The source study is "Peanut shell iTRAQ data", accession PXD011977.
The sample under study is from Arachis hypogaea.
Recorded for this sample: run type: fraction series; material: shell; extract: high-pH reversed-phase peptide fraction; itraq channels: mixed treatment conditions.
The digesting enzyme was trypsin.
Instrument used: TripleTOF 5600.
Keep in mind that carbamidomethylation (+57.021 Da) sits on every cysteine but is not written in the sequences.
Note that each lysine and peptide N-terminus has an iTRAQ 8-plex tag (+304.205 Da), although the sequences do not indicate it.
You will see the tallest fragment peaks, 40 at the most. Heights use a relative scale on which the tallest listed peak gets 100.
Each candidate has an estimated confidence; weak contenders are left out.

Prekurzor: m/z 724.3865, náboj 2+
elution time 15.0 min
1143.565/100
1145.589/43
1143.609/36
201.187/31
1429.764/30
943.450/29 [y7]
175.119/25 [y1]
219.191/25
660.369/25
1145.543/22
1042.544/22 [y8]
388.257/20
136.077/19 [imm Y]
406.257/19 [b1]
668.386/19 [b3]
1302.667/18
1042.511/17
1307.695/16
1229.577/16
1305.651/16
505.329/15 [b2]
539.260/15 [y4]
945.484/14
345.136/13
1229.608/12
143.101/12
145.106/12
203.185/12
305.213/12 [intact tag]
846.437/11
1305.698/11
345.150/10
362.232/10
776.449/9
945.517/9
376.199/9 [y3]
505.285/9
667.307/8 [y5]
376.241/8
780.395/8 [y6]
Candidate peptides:
#1 TVYIQYSNR: 90%
#2 TVYLQYSNR: 10%
I/L variants: identical fragment masses.
Modifications: only the fixed ones | Chemical formula: C58[13C]7H102N17[15N]O19 | Calculated mass: 1446.7774 Da | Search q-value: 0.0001 | Measured neutral mass: 1446.758 Da